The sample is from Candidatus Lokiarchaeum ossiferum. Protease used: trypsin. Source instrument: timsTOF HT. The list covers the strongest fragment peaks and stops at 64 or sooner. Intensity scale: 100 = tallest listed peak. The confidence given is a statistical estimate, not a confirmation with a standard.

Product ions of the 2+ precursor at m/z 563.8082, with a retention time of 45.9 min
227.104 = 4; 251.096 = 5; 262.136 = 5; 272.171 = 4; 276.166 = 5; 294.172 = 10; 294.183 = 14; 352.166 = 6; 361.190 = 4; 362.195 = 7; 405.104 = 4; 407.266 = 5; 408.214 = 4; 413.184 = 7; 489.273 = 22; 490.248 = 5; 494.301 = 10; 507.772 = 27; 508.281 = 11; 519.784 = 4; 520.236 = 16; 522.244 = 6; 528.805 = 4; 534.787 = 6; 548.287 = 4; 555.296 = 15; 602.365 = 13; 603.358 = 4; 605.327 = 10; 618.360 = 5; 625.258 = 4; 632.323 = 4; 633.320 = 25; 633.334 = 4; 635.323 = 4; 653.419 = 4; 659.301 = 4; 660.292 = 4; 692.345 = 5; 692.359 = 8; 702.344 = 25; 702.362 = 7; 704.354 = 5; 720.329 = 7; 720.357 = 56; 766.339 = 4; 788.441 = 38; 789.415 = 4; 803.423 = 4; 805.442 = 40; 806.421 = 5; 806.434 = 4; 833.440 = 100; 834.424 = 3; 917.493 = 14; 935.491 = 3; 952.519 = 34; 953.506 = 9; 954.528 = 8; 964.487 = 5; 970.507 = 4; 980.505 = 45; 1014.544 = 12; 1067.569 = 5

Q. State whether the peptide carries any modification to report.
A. No, none.

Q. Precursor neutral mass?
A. The neutral mass is 1125.602 Da, from (m/z − 1.00728) × 2.

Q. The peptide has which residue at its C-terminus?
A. Lysine (K).

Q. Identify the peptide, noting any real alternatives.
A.
* RTMMLSLFK (secure)

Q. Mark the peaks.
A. y2 (294.183) | y3 (407.266) | y4 (494.301) | y8 (970.507) | b4 (520.236) | b5 (633.320) | b6 (720.357) | b7 (833.440) | b8 (980.505) | b6-H2O (702.344) | b6-NH3++ (352.166) | b7-H2O++ (408.214) | a5 (605.327) | a6 (692.359) | a7 (805.442) | a8 (952.519) | p-NH3++ (555.296)

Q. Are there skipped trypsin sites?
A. 1, namely after R1.

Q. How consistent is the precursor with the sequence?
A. That is an error of -1.8 ppm, since the calculated m/z is 563.8092.

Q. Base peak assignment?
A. The signal at m/z 833.440 corresponds to b7, namely the first 7 residues (RTMMLSL), charge 1+.